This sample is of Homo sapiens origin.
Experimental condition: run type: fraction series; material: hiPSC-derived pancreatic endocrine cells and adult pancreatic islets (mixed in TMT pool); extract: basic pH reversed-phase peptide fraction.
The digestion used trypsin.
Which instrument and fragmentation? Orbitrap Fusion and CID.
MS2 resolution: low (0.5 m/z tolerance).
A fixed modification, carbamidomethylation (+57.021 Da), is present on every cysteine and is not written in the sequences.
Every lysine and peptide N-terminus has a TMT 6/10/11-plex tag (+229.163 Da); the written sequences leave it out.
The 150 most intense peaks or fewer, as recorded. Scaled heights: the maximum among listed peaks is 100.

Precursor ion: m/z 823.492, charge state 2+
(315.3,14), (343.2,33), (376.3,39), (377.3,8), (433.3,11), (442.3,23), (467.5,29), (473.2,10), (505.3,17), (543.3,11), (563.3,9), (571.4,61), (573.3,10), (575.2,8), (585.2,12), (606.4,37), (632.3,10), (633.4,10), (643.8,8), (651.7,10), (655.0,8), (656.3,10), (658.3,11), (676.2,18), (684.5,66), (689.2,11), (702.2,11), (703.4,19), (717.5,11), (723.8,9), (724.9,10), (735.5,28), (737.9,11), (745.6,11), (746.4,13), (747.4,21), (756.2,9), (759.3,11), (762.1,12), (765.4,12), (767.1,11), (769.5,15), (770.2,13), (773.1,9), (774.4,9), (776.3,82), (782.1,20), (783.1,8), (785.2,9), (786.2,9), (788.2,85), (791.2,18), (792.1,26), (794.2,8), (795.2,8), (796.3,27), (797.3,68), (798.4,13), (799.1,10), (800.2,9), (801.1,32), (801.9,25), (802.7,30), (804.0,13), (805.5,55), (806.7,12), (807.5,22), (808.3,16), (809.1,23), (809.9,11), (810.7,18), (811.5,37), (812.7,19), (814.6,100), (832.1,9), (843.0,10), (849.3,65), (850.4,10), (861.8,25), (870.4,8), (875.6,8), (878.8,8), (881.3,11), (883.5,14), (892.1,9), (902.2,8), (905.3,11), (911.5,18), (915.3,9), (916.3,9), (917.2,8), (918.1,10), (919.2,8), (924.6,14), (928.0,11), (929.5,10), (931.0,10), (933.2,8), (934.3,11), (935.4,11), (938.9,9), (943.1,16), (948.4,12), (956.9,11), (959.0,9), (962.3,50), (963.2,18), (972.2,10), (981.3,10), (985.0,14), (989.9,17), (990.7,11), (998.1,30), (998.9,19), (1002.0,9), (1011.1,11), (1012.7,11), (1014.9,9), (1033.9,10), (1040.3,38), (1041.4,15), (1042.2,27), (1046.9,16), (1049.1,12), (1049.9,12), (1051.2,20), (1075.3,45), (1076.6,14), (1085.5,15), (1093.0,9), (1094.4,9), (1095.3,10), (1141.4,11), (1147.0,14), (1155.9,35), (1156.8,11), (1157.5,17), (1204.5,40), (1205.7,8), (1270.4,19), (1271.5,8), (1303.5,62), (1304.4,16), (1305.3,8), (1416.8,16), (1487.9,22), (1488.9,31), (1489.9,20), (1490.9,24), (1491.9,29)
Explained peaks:
814.6 precursor-18^2
797.3 b5
684.5 b4
849.3 y5
1303.5 y9
571.4 b3
962.3 y6
1075.3 y7
1204.5 y8
376.3 y1
1040.3 b7
606.4 y3
343.2 b1
442.3 b2
1270.4 b9
963.2 y6 iso1
911.5 b6
505.3 y2
1304.4 y9 iso1
1041.4 b7 iso1
798.4 b5 iso1
543.3 a3
656.3 a4
850.4 y5 iso1
1271.5 b9 iso1
377.3 y1 iso1
1205.7 y8 iso1
Interpretation: IVELLNETEK [0.99]
Modified residues: only the fixed ones | Formula: C68[13C]8H130N14[15N]2O23 | Explained intensity: 32% | Backbone bonds with an ion: 9 of 9 | Source protein: A-kinase anchor protein 9 (AKAP9, Q99996) | Organism: Homo sapiens | Neutral mass: 1644.969 Da | Order taken from the database: none